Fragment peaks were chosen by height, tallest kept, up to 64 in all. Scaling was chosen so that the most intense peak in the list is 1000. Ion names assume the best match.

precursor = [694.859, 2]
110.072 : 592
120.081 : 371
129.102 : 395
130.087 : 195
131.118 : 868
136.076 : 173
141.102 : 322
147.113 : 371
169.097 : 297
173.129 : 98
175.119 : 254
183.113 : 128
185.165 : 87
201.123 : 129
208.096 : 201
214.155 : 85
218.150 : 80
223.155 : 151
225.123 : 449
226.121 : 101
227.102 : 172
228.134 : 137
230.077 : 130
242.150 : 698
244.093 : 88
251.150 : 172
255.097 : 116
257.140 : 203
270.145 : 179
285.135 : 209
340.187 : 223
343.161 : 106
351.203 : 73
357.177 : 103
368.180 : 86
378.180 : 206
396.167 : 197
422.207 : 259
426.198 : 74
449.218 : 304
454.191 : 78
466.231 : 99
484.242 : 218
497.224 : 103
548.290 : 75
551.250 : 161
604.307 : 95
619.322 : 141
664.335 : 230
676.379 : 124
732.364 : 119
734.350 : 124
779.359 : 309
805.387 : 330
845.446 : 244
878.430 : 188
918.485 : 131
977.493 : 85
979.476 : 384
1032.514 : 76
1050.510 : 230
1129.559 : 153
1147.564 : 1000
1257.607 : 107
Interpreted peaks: 147.113 = y1; 422.207 = y4; 551.250 = y5; 664.335 = y6; 779.359 = y7; 878.430 = y8; 979.476 = y9; 1050.510 = y10; 1147.564 = y11; 242.150 = b2; 129.102 = y1-H2O; 130.087 = y1-NH3; 1129.559 = y11-H2O; 1257.607 = y12-H2O; 225.123 = b2-NH3; 214.155 = a2; 270.145 = PAT internal; 484.242 = PATVD internal
Match: IQPATVDIESGMK
Conf.: 0.99
Other possibilities: none
PTMs: none
Chemical formula: C59H101N15O21S
Residues the ladder does not order: I1-Q2, S10-M12

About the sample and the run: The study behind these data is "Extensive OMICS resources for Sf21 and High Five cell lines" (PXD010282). Species listed for the study: Spodoptera frugiperda and Trichoplusia ni. The sample: strain: Sf21; material: cells; extract: tryptic peptides, high pH reversed-phase prefractionated; method: MaxQuant Andromeda peak list, HCD FTMS. Digestion was done with trypsin. Note that fragments of known charge are reported as if singly charged.